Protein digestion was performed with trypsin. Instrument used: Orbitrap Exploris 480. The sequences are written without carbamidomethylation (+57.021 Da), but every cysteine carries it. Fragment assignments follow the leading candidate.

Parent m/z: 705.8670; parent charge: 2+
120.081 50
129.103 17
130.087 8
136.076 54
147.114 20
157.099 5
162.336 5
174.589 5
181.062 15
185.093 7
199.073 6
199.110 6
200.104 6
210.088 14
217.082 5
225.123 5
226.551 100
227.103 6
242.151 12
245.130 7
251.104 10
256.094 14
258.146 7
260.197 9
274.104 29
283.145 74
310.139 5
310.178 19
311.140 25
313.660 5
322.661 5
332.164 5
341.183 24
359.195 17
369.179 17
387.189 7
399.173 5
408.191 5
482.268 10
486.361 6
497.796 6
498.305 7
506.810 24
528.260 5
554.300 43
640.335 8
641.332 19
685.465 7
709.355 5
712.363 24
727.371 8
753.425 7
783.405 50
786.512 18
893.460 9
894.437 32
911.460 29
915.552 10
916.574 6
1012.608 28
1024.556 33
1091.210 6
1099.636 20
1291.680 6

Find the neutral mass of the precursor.
1409.719 Da, found by subtracting 1.00728 from the m/z and multiplying the difference by 2.

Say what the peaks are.
Imm-F (120.08); y1-18 (129.10); y1-17 (130.09); Imm-Y (136.08); y1 (147.11); int(SP-28) (157.10); int(SP) (185.09); b2-18 (199.07); int(QA) (200.10); b2 (217.08); int(LQ) (242.15); int(PF) (245.13); b3-18 (256.09); int(SGL) (258.15); b3 (274.10); y2 (310.18); int(SPF) (332.16); a4 (359.20); b4-18 (369.18); b4 (387.19); int(PFY) (408.19); b5-18 (482.27); y4 (554.30); y5 (641.33); y6 (712.36); y7 (783.41); y8-18 (893.46); y8-17 (894.44); y8 (911.46); y9 (1024.56)

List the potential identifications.
ESGLLQAASPFYK - high
Probable co-eluting peptide: FYSPETAQLILK (2+, m/z 705.39): y2 (260.20); b2 (311.14); y6 (685.47); y7 (786.51); y8 (915.55); y9 (1012.61); y10 (1099.64)